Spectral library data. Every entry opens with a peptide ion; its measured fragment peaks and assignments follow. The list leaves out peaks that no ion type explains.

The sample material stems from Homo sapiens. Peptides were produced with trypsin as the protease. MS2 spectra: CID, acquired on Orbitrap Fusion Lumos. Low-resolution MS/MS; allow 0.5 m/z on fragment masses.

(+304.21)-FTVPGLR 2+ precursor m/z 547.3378
175.1=13 y1
425.2=43 y4-NH3
442.3=20 y4
452.2=23 b1
525.2=25 a2
535.2=10 b2-H2O
538.3=100 parent-H2O++
541.2=26 y5
553.2=13 b2
642.2=23 y6
652.2=65 b3
653.2=3 b3 iso1
806.5=12 b5
919.4=24 b6
Match probability: 90%

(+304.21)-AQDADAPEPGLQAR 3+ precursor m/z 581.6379
246.1=3 y2
321.2=28 y6++
345.6=12 b4++
374.2=4 y3
403.2=22 b5++
434.3=100 y8++
438.7=35 b6++
469.7=16 y9++
504.2=5 b2
551.5=16 b8++
563.2=64 y11++
619.2=6 b3
641.2=27 y6
642.1=4 y6 iso1
690.2=4 b4
867.3=40 y8
868.4=11 y8 iso1
876.3=52 b6
877.4=4 b6 iso1
1102.4=5 b8
Match probability: 99%

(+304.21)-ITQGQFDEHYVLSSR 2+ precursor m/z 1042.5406
390.2=7 a1
418.2=27 b1
431.1=6 y7++
462.2=26 y4
519.3=12 b2
520.2=5 b2 iso1
561.2=12 y5
629.3=6 b3-H2O
647.4=15 b3
704.4=10 b4
724.3=19 y6
812.0=16 b11++
832.4=16 b5
833.4=6 b5 iso1
979.4=10 b6
990.4=88 y8
991.6=11 y8 iso1
1033.3=9 parent-H2O++
1034.3=13 parent-NH3++
1076.5=4 b7-H2O
1094.5=48 b7
1095.3=7 b7 iso1
1105.3=15 y9
1223.6=16 b8
1252.5=25 y10
1360.5=23 b9
1362.5=7 y11-H2O
1380.6=6 y11
1437.6=46 y12
1438.8=7 y12 iso1
1495.7=4 a10
1523.6=17 b10
1565.6=20 y13
1622.8=10 b11
1666.7=100 y14
1667.8=14 y14 iso1
1735.7=21 b12
1892.8=5 b14-NH3
1909.8=4 b14
Match probability: 99%